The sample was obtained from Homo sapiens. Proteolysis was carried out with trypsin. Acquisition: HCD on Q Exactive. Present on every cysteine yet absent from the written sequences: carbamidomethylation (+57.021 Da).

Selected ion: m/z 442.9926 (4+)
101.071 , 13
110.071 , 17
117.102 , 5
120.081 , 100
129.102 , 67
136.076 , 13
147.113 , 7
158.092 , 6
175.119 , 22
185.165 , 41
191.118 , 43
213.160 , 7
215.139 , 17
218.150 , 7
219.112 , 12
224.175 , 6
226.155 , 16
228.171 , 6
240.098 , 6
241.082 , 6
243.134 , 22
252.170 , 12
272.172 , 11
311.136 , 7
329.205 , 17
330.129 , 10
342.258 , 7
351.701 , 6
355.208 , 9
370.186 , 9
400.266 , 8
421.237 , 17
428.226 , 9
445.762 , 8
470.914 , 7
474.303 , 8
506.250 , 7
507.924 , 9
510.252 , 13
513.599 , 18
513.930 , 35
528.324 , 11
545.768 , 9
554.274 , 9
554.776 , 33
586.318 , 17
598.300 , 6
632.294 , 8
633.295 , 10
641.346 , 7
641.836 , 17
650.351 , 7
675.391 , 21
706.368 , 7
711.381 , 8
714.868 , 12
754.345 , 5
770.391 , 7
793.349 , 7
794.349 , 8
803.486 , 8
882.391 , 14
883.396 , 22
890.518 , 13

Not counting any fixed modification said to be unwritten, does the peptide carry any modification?
No, none.

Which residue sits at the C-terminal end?
It is arginine (R).

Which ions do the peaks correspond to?
y1 175.119
y2 272.172
y3 400.266
y4 528.324
y5 675.391
y6 803.486
y7 890.518
y7^2+ 445.762
y10^2+ 586.318
y11^2+ 650.351
y12^2+ 714.868
b2 213.160
y1-NH3 158.092
y11-H2O^2+ 641.346
y11-NH3^2+ 641.836
y13-NH3^2+ 770.391
a2 185.165
Imm-Q 101.071
Imm-H 110.071
Imm-F 120.081

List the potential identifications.
#1 LVQEQGSHSKFQKPR: 0.99

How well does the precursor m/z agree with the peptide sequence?
The expected m/z is 442.9918, making the error +1.9 ppm.

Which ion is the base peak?
What appears at m/z 120.081 is Imm-F, namely the immonium ion of phenylalanine.